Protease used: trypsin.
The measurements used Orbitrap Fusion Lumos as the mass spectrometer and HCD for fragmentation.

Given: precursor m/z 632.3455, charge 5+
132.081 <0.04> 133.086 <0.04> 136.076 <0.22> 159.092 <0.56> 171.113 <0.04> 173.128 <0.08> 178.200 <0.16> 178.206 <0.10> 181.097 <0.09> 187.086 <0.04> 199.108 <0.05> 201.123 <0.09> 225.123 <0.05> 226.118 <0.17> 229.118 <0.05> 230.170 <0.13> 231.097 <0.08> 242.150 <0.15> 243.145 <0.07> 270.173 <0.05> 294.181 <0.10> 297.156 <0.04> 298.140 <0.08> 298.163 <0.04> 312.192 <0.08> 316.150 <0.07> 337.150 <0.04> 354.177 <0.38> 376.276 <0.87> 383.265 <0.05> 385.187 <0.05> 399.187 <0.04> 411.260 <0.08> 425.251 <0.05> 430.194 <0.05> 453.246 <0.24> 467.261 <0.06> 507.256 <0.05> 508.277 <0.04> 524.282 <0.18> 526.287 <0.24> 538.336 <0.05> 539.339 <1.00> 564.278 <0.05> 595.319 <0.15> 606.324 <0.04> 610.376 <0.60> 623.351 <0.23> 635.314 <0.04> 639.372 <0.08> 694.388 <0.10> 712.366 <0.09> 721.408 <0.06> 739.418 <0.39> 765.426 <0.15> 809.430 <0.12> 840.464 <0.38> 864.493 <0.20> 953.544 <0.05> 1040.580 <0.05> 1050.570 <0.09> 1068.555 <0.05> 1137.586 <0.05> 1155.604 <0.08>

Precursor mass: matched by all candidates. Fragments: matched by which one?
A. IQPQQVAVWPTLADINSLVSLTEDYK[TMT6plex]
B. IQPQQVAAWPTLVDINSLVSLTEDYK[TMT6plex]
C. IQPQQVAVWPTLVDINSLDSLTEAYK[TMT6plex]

IQPQQVAVWPTLVDINSLDSLTEAYK[TMT6plex] (C). The matched b and y ions number 10 for A, 8 for B and 16 for C.

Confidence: 99%
Fragment matches: 376.276 y1+, 539.339 y2+, 270.173 y2++, 610.376 y3+, 739.418 y4+, 840.464 y5+, 953.544 y6+, 1040.580 y7+, 1155.604 y8+, 242.150 b2+, 467.261 b4+, 595.319 b5+, 694.388 b6+, 765.426 b7+, 864.493 b8+, 1050.570 b9+, 721.408 y4-H2O+, 225.123 b2-NH3+, 171.113 VA internal, 173.128 SL-CO internal, 181.097 PT-H2O internal, 199.108 PT internal, 201.123 SL internal, 226.118 QP internal, 229.118 DI internal, 231.097 TE internal, 294.181 PTL-H2O internal, 298.140 SLD-H2O internal, 312.192 PTL internal, 316.150 SLD internal, 354.177 QPQ internal, 385.187 WPT internal, 411.260 PTLV internal, 430.194 DINS internal, 453.246 PQQV internal, 524.282 PQQVA internal, 526.287 PTLVD internal, 623.351 PQQVAV internal, 639.372 PTLVDI internal, 136.076 imm(Y), 159.092 imm(W), 230.170 tag ion